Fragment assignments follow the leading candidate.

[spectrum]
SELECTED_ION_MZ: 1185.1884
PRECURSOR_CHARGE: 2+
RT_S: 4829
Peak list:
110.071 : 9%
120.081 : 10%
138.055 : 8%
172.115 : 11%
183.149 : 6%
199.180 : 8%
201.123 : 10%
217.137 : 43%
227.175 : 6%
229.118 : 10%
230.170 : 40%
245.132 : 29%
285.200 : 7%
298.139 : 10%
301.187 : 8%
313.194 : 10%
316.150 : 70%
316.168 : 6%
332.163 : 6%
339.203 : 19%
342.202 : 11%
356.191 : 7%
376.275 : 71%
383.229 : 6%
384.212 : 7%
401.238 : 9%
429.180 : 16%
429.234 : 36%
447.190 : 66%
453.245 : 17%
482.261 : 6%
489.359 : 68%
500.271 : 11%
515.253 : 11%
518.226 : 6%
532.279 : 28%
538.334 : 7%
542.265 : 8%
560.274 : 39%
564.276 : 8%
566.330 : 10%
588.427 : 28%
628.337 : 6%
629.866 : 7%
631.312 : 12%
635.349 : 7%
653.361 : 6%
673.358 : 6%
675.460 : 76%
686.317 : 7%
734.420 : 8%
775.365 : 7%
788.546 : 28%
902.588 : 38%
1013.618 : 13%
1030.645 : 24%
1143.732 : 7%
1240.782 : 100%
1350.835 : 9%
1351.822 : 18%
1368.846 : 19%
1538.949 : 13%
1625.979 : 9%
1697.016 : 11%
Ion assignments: y1 +K[TMT6plex] at 376.275, y2 +L at 489.359, y3 +V at 588.427, y4 +S at 675.460, y5 +L at 788.546, y6 +N at 902.588, y7 +Q at 1030.645, y8 +L at 1143.732, y9 +P at 1240.782, y10 +Q at 1368.846, y12 +GI at 1538.949, y13 +S at 1625.979, y14 +A at 1697.016, b2 +MI at 245.132, b3 +S at 332.163, b4 +D at 447.190, b5 +L at 560.274, b6 +I at 673.358, y7-NH3 at 1013.618, y10-H2O at 1350.835, y10-NH3 at 1351.822, b4-H2O at 429.180, b5-H2O at 542.265, a2 at 217.137, a5 at 532.279, internal-LI-CO at 199.180, internal-IS at 201.123, internal-LI at 227.175, internal-DL at 229.118, internal-ISD-H2O at 298.139, internal-ISD at 316.150, internal-IQP at 339.203, internal-DLI at 342.202, internal-LQN at 356.191, internal-ISDL at 429.234, internal-PLQN at 453.245, internal-PLQNL at 566.330, internal-PLQNLS at 653.361, cleaved tag at 230.170
Assignment: MISDLIASGIQPLQNLSVLK[TMT6plex] (firm)
Mods: a TMT 6/10/11-plex tag on K20; Elemental formula: C103[13C]4H186N25[15N]O31S; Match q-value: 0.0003; Taxon: Mus musculus

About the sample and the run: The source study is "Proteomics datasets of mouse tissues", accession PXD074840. organism=Mus musculus. Sample conditions: strain: C57BL/6N; sex: male and female mixed in TMT set. Protease: trypsin. Run on Orbitrap Exploris 240, fragmented with HCD.